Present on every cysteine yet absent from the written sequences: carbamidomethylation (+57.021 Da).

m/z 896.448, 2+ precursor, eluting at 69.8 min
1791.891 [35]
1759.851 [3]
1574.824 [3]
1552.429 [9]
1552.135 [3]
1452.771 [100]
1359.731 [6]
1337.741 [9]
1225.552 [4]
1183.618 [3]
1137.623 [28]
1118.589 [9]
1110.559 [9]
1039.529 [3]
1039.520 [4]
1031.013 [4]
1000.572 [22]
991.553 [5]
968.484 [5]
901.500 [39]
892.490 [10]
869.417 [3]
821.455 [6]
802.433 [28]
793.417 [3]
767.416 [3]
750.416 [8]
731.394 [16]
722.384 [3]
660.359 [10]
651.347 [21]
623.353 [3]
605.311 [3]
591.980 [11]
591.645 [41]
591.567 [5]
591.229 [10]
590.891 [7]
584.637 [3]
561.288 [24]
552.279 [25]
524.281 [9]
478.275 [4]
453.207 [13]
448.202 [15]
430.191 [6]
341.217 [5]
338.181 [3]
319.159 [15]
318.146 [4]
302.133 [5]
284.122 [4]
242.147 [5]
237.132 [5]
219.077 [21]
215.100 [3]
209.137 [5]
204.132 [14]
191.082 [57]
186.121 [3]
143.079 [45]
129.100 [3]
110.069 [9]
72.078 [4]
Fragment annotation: 110.069 [immonium H]; 191.082 [a2]; 204.132 [y2]; 219.077 [b2]; 242.147 [VAA internal]; 302.133 [y3-NH3]; 318.146 [b3]; 319.159 [y3]; 338.181 [SIH internal]; 341.217 [VVAA internal]; 430.191 [y4-H2O]; 448.202 [y4]; 561.288 [y5]; 660.359 [y6]; 731.394 [y7]; 802.433 [y8]; 901.500 [y9]; 1000.572 [y10]; 1137.623 [y11]; 1337.741 [y13]; 1791.891 [parent]
What it could be:
* SMVDSIHVVAAVIEDGK with a sodium ion in place of a proton (+21.982 Da) (unlocalised) - 0.90
Neutral mass: 1790.881 Da

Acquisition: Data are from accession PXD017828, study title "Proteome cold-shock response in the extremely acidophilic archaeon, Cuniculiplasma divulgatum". Organism(s): Cuniculiplasma divulgatum. Sample conditions: strain: S5 (JCM 30642T); material: cells; medium: modified DSMZ medium 88. Proteolysis: trypsin.